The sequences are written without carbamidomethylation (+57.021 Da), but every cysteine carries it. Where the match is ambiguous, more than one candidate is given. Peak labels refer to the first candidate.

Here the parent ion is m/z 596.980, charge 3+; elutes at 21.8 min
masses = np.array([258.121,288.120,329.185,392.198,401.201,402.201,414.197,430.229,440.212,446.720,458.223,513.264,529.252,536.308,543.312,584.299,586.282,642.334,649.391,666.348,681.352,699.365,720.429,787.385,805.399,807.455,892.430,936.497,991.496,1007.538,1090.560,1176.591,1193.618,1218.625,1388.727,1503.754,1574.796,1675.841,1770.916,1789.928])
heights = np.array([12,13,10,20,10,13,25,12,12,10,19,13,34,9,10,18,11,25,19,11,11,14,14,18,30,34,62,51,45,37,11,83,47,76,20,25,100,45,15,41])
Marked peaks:
internal TAD 288.12
y4 392.20
b4 401.20
a5 430.23
b5-H2O 440.21
y8^2 446.72
b5 458.22
y5 529.25
y6 642.33
b8-H2O 681.35
b8 699.37
y7 805.40
y8 892.43
y9 991.50
y10 1090.56
y12 1218.63
y14 1388.73
y15 1503.75
y16 1574.80
y17 1675.84
Proposed sequence: LTADGIGAVVSYIHMGGK [near certain]
Mods: none; Explained intensity: 55%; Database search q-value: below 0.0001; Precursor neutral mass: 1787.918 Da; Residues the ladder does not order: G7-A8, M15-K18
Probably mixed in: WAESALEFLK/2 at m/z 597.31, with b2 258.12, y4 536.31, y5 649.39, y6 720.43, y7 807.46, y8 936.50, y9 1007.54

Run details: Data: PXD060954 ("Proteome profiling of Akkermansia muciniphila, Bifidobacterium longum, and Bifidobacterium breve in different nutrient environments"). Organism: Akkermansia muciniphila ATCC BAA-835. The digesting enzyme was trypsin. The instrument in this experiment was timsTOF Pro.